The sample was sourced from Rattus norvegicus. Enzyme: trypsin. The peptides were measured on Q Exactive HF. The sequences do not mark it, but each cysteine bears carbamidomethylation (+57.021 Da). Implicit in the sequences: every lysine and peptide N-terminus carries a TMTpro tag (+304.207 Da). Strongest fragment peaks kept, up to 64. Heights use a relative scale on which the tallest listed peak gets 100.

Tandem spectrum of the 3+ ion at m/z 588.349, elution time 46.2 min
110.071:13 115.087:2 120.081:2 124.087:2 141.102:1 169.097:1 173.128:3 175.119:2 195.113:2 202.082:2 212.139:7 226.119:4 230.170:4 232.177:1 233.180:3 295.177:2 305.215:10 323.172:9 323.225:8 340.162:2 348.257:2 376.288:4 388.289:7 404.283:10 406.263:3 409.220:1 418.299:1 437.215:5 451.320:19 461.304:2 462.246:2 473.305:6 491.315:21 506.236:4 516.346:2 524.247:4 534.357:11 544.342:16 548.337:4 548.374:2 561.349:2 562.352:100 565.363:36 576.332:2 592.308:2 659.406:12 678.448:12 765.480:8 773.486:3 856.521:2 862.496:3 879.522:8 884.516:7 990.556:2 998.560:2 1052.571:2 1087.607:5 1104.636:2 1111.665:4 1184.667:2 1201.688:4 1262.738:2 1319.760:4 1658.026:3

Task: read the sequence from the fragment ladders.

The neutral mass is 1762.025 Da for the 3+ precursor at m/z 588.349.

Stepping through the y ions from the C-terminus, beginning from water plus a proton (19.018):
y1 451.320: +432.302 = K(+304.21)
y2 565.363: +114.043 = N
y3 678.448: +113.085 = L/I
y4 765.480: +87.032 = S
y5 879.522: +114.042 = N
y7 1104.636: +225.114 = tentatively P + Q, order unknown
y8 1201.688: +97.052 = P
From the last y ion up to MH+: 561.34 = tentatively R + T, after taking off the terminal +304.21, order unknown

Take a proton (1.007) as the start and read the b series from the N-terminus:
b1 404.283: +403.276 = V with the terminal +304.21
b2 491.315: +87.032 = S
b3 562.352: +71.037 = A
b4 659.406: +97.054 = P
b6 884.516: +225.110 = tentatively P + Q, order unknown
b7 998.560: +114.044 = N

That gives VSAP<gap 225.110>NSLNK; these steps do not settle the rest. I and L are not distinguished.

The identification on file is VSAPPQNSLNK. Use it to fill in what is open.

The gap of 225.110 is PQ, calculated 225.111.
Total: 1762.023 Da calculated, 1762.025 Da from the precursor.

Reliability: very strong, 99%
Annotation: 451.320 y1; 565.363 y2; 678.448 y3; 765.480 y4; 879.522 y5; 1104.636 y7; 1201.688 y8; 404.283 b1; 491.315 b2; 562.352 b3; 659.406 b4; 884.516 b6; 998.560 b7; 548.337 y2-NH3; 862.496 y5-NH3; 990.556 y6-NH3; 1087.607 y7-NH3; 1184.667 y8-NH3; 473.305 b2-H2O; 544.342 b3-H2O; 376.288 a1; 534.357 a3; 856.521 a6; 141.102 internal AP-CO; 169.097 internal AP; 195.113 internal PP; 202.082 internal NS; 226.119 internal PQ; 323.172 internal PPQ; 340.162 internal PQN; 437.215 internal PPQN; 524.247 internal PPQNS; 305.215 tag ion